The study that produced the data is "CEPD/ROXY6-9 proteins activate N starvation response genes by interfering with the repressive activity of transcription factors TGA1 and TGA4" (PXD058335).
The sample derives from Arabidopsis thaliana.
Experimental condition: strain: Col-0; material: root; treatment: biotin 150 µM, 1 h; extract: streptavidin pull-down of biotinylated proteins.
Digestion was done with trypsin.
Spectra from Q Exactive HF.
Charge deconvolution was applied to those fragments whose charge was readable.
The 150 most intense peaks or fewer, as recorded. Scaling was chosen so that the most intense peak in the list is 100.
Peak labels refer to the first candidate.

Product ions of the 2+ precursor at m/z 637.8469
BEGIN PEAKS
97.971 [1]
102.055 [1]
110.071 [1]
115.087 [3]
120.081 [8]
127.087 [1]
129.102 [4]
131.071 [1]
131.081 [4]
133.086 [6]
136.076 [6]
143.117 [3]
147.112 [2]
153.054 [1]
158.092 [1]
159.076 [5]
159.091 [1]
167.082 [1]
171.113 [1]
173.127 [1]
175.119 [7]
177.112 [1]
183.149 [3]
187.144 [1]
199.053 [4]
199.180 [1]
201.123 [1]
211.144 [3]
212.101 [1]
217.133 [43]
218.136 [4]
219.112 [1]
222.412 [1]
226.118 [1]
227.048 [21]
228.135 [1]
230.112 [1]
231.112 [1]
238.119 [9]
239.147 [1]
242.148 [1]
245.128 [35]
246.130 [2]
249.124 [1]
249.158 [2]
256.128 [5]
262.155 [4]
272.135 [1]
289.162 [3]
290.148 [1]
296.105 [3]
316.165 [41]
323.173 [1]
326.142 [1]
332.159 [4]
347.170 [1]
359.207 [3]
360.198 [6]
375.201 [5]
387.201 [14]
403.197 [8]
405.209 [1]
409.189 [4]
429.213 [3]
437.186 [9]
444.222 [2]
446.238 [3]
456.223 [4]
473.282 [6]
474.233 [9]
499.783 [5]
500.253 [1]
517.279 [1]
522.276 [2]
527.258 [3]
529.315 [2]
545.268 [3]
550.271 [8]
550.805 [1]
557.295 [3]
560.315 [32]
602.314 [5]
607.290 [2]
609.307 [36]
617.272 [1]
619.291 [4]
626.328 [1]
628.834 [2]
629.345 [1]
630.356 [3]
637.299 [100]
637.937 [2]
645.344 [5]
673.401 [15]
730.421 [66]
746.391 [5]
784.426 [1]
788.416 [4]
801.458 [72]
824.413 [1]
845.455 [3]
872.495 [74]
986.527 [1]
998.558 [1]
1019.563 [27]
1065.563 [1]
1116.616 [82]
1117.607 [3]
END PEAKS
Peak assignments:
mz,ion
120.081,immonium F
131.081,a2
143.117,int GL-CO
158.092,y1-NH3
159.076,b2
171.113,int GL
173.127,int LS-CO
175.119,y1
201.123,int LS
217.133,int PF-CO
218.136,int PF-CO isotope
219.112,int FA
228.135,a3
238.119,b3-H2O
242.148,int AGL
245.128,int PF
246.130,int PF isotope
256.128,b3
272.135,y2-NH3
289.162,y2
290.148,int FAA
316.165,int PFA
332.159,int SPF
347.170,int FAAG
360.198,y3
375.201,a4
387.201,int PFAA
403.197,b4
444.222,int PFAAG
446.238,a5
456.223,b5-H2O
473.282,y4
474.233,b5
517.279,a6
527.258,b6-H2O
545.268,b6
560.315,y5
628.834,prec-H2O++
673.401,y6
730.421,y7
784.426,y8-NH3
801.458,y8
872.495,y9
986.527,b11
1019.563,y10
1116.616,y11
Leading candidate: ASPFAAGLSLANR - 99%
Molecular formula: C56H91N17O17
Intensity explained: 67%
Backbone bonds with an ion: 11 of 12
Neutral mass: 1273.679 Da
Order not shown by the fragments: A1-S2